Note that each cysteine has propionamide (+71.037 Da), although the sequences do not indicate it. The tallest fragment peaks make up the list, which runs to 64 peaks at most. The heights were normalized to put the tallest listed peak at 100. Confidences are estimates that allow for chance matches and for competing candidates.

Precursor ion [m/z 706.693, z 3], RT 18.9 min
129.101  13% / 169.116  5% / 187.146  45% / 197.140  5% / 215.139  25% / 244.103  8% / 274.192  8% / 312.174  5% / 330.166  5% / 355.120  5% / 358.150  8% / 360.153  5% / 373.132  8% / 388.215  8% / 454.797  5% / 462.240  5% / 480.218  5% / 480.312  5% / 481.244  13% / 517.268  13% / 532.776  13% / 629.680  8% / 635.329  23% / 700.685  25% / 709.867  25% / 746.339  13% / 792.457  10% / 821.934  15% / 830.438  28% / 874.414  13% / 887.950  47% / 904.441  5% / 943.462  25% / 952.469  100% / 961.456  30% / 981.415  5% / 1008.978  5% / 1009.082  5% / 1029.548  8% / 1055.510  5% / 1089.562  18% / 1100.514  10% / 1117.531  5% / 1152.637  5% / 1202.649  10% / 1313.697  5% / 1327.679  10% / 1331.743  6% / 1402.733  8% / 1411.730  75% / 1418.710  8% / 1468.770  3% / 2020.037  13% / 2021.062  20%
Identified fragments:
274.192: y2 +VR
517.268: y4 +EN
746.339: y6 +ND
961.456: y8 +SK
481.244: y8++
1089.562: y9 +K
1202.649: y10 +I
1418.710: y12 +SE
709.867: y12++
830.438: y14++ +QL
887.950: y15++ +D
952.469: y16++ +E
215.139: b2 +TL
943.462: y8-H2O
1313.697: y11-H2O
821.934: y14-NH3++
1468.770: b13-H2O
187.146: a2
700.685: p-H2O+++
330.166: int LSE
Possible identities:
  TLEDQLSEIKSKNDENVR: tentative
  TLEDQLSELKSKNDENVR: tentative
Neutral mass: 2117.057 Da

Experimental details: Organism of origin: Dicentrarchus labrax. Sample details: run type: pooled QC. Peptides were produced with trypsin as the protease. These spectra were measured on TripleTOF 5600.